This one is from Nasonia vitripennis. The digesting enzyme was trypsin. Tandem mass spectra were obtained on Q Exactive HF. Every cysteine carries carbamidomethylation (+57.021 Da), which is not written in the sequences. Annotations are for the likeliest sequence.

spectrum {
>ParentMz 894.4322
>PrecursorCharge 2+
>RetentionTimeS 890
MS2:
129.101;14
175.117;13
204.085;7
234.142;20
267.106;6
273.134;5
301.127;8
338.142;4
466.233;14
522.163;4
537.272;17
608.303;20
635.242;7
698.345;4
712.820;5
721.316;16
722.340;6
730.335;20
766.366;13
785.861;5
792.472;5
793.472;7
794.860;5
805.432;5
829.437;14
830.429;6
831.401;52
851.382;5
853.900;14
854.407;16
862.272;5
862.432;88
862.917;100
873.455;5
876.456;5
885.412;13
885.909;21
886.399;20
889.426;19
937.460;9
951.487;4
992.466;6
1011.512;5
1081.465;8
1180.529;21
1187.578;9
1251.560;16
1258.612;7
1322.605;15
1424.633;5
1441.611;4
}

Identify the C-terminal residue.
Lysine, i.e. K.

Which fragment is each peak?
y2 = 234.142, y5 = 608.303, y8 = 937.460, y10 = 1180.529, y11 = 1251.560, y12 = 1322.605, y13++ = 730.335, y14++ = 794.860, b4 = 466.233, b5 = 537.272, b7 = 722.340, b8 = 851.382, b10 = 1081.465, b13 = 1441.611, b13++ = 721.316, y1-H2O = 129.101, y8-CH4SO = 873.455, y11-CH4SO = 1187.578, y12-CH4SO = 1258.612, y14-H2O++ = 785.861, precursor-H2O++ = 885.412, precursor-NH3++ = 885.909, internal EHA = 338.142

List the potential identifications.
1. AKEHAANETEVNM[+15.9949]ISK [near certain, 99%]

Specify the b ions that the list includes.
b4, b5, b7, b8, b10 and b13.